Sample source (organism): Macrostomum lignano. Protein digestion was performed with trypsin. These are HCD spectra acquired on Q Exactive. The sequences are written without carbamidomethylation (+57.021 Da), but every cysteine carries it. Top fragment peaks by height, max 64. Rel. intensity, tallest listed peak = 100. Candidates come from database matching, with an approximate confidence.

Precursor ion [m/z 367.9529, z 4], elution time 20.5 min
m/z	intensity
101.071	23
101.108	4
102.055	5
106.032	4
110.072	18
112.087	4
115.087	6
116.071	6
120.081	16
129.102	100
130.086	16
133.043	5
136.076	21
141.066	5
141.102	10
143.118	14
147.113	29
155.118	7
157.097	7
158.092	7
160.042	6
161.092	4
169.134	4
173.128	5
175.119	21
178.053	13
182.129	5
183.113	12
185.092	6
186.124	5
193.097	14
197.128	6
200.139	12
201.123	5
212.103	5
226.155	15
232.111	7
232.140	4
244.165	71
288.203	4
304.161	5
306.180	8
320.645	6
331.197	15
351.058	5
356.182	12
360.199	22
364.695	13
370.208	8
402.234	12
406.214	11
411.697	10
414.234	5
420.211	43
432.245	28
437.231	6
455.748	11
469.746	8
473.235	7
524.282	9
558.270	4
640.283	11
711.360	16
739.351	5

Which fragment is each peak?
m/z 101.07: Q immonium
m/z 101.11: a1
m/z 110.07: H immonium
m/z 129.10: y1-H2O
m/z 130.09: y1-NH3
m/z 136.08: Y immonium
m/z 147.11: y1
m/z 157.10: y3-H2O 2+
m/z 173.13: VT-CO internal
m/z 182.13: b2-H2O
m/z 183.11: b2-NH3
m/z 185.09: SP internal
m/z 200.14: b2
m/z 201.12: VT internal
m/z 212.10: PN internal
m/z 226.16: y2-H2O
m/z 244.17: y2
m/z 331.20: y3
m/z 356.18: b6 2+
m/z 411.70: b7-NH3 2+
m/z 414.23: y4-H2O
m/z 420.21: b7 2+
m/z 432.25: y4
m/z 469.75: b8 2+
m/z 640.28: PNYHQ internal
m/z 711.36: b6
m/z 739.35: PNYHQV internal

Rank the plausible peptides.
KAPNYHQVVTSPK (almost certain, 99%)

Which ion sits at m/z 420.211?
Ion b7 2+ is the peak at m/z 420.211: the first 7 residues (KAPNYHQ), charge 2+.